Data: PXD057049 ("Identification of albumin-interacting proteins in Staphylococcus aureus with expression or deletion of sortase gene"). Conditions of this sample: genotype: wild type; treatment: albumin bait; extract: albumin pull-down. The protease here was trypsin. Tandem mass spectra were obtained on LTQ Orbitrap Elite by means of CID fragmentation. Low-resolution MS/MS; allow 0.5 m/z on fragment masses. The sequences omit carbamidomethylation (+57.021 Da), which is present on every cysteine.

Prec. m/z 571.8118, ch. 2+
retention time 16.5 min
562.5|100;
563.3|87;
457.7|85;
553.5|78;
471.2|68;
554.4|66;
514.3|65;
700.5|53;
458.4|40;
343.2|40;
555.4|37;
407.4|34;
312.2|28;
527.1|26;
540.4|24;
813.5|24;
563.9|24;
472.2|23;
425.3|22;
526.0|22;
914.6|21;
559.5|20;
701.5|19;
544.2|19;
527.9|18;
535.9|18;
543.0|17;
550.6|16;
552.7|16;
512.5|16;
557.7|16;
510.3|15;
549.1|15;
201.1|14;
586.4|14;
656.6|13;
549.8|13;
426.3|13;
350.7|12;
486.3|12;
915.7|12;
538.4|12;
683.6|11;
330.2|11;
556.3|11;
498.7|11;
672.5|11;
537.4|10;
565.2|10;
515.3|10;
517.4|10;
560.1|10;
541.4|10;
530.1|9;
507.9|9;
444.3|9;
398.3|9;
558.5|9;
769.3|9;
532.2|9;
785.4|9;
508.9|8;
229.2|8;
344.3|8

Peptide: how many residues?
It has 10 residues.

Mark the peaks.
{"y3": 343.2, "y4": 471.2, "y5": 586.4, "y6": 700.5, "y7": 813.5, "y7++": 407.4, "y8": 914.6, "y8++": 457.7, "y9++": 514.3, "b2": 229.2, "b3": 330.2, "b6": 672.5, "b3-H2O": 312.2, "b4-H2O": 425.3, "b5-NH3": 540.4, "a2": 201.1, "precursor-H2O++": 562.5, "y4 13C": 472.2, "b5-NH3 13C": 541.4, "y6 13C": 701.5, "y8 13C": 915.7}

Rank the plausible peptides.
DITINDKPAR - high, 99%